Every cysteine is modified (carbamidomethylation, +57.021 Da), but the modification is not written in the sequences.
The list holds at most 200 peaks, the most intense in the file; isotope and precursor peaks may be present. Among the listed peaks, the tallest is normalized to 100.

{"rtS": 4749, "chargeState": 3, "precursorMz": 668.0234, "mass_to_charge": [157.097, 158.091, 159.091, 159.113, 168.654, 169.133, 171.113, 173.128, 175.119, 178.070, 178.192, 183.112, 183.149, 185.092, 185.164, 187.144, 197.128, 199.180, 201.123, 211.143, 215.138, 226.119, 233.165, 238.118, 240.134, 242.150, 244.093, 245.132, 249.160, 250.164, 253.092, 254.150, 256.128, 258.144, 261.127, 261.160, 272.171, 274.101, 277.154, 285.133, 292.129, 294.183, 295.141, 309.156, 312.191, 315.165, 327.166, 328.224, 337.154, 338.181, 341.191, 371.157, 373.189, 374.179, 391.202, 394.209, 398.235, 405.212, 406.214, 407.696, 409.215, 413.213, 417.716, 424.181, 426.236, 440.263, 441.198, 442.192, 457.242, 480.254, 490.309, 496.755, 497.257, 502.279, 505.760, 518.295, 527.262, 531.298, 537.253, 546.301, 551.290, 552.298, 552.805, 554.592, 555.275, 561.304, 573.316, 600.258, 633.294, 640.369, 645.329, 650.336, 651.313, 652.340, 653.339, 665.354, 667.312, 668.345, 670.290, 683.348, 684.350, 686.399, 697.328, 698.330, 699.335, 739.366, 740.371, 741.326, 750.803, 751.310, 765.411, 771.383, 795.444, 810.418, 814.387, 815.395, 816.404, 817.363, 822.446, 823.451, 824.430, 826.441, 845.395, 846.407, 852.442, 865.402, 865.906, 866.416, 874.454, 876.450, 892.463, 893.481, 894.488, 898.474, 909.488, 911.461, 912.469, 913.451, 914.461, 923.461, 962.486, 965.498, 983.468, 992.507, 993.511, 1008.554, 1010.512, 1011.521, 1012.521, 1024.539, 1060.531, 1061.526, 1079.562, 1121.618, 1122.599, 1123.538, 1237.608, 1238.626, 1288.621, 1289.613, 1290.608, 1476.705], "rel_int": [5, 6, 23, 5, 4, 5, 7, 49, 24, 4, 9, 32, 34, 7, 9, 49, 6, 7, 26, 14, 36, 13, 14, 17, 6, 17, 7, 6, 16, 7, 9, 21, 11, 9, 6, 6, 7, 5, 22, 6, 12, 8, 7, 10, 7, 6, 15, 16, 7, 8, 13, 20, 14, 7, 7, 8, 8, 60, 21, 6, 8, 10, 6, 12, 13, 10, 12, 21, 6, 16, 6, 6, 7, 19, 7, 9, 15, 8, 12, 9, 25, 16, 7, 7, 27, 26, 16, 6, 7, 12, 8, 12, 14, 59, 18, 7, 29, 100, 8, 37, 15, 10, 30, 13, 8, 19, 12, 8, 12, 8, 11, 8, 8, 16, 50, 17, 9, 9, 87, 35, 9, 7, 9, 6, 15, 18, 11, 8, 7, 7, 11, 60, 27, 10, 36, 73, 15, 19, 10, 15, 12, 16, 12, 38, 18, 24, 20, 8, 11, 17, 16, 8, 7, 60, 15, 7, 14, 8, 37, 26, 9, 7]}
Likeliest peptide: KAYSTTSIASVAGLTAAAYR 0.99
Modified residues: none
Calculated mass: 2001.0531 Da
Error: -2.4 ppm
Matched intensity: 20%
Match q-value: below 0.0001
Species: Homo sapiens
Observed mass: 2001.048 Da
Stretches of unproven order: K1-S7, A9-S10, G13-A16
Assignments: 175.119 is y(1); 338.181 is y(2); 409.215 is y(3); 480.254 is y(4); 822.446 is y(8); 893.481 is y(9); 739.366 is b(7); 852.442 is b(8); 1010.512 is b(10); 505.760 is b(10)++; 158.091 is y(1)-NH3; 876.450 is y(9)-NH3; 183.112 is b(2)-NH3; 417.716 is b(8)-H2O++; 992.507 is b(10)-H2O; 496.755 is b(10)-H2O++; 824.430 is b(18)-NH3++; 240.134 is internal ASV-H2O; 242.150 is internal AGL; 258.144 is internal ASV; 315.165 is internal SVAG; 497.257 is b(10)-H2O++ isotope; 740.371 is b(7) isotope; 823.451 is y(8) isotope; 894.488 is y(9) isotope; 993.511 is b(10)-H2O isotope; 1011.521 is b(10) isotope

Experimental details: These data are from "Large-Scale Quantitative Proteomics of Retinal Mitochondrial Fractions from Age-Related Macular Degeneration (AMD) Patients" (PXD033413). The analysed material came from Homo sapiens. Conditions of this sample: material: retinal pigment epithelium, organelle-enriched fraction; clinical group: no AMD (Minnesota Grading System stage 1). Enzyme: trypsin. Measured on Orbitrap Fusion Lumos.